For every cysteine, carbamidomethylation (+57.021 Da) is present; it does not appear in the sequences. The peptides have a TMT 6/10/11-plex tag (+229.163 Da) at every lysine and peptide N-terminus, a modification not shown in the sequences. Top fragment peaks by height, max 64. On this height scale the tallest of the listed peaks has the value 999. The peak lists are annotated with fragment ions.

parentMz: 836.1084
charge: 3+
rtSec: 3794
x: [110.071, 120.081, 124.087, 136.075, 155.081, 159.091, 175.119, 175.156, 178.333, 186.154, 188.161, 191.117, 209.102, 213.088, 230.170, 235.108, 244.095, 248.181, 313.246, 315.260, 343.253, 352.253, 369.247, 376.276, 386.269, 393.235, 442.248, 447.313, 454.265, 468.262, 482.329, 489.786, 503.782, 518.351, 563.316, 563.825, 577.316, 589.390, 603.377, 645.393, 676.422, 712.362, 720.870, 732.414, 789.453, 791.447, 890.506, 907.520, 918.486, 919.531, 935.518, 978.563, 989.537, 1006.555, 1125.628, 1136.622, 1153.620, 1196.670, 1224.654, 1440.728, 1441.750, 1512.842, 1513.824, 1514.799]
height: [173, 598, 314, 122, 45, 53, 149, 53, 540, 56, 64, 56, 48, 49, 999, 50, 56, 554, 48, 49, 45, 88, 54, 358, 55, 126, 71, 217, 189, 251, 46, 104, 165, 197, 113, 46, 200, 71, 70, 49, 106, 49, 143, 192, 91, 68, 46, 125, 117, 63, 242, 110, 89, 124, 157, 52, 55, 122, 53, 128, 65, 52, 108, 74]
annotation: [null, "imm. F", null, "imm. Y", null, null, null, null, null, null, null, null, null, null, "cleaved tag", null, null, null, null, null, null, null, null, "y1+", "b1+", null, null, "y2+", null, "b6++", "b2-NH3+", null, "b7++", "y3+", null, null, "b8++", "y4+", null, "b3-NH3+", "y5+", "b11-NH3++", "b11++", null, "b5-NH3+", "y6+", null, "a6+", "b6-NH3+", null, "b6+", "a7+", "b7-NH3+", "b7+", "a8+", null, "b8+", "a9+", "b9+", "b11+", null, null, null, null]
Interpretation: RLYGSEAFATDFQDSAAAK (99%)
PTMs: only the fixed ones; Chemical formula: C106[13C]8H174N26[15N]2O35; Monoisotopic mass: 2505.2905 Da; Share of listed intensity explained: 57%; Bonds covered: 12 of 18; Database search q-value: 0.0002; Species: Homo sapiens; Measured neutral mass: 2505.303 Da

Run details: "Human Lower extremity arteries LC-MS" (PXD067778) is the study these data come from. The biological source of the sample is Homo sapiens. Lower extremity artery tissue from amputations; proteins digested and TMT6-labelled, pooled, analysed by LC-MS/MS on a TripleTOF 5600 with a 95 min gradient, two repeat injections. Recorded for this sample: material: lower extremity artery. Proteolysis: trypsin. Acquisition details: instrument TripleTOF 5600, fragmentation HCD.